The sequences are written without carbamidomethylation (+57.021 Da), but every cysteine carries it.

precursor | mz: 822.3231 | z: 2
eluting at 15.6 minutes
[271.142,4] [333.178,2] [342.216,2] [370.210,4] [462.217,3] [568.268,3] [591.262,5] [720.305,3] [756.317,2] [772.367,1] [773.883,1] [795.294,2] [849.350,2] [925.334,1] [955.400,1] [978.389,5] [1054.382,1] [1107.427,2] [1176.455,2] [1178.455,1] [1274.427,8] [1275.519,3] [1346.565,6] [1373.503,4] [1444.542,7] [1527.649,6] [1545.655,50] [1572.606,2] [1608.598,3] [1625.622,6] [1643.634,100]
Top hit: AQAVS(+79.97)EEEEEEEGK 0.99
Molecular formula: C62H99N16O34P; Theoretical neutral mass: 1642.6247 Da; Precursor mass error: +4.2 ppm; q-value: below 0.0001; Source protein: ATP-dependent RNA helicase DDX24 (DDX24, Q9GZR7); Residues: 78-91; Order taken from the database: E12-K14
Identified fragments: parent+ 1643.634 | y10+ 1274.427 | y12+ 1444.542 | y12-H3PO4+ 1346.565 | y5+ 591.262 | y8+ 978.389 | b3+ 271.142 | y11+ 1373.503 | b4+ 370.210 | y6+ 720.305 | y11-H3PO4+ 1275.519 | y4+ 462.217 | b6-H3PO4+ 568.268 | y9+ 1107.427 | b7+ 795.294 | y10-H3PO4+ 1176.455 | y3+ 333.178 | a4+ 342.216 | y13+ 1572.606 | y7+ 849.350 | b9-H3PO4+ 955.400

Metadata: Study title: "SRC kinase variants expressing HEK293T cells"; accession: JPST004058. This sample is of Homo sapiens origin. Peptides were generated by digestion with trypsin.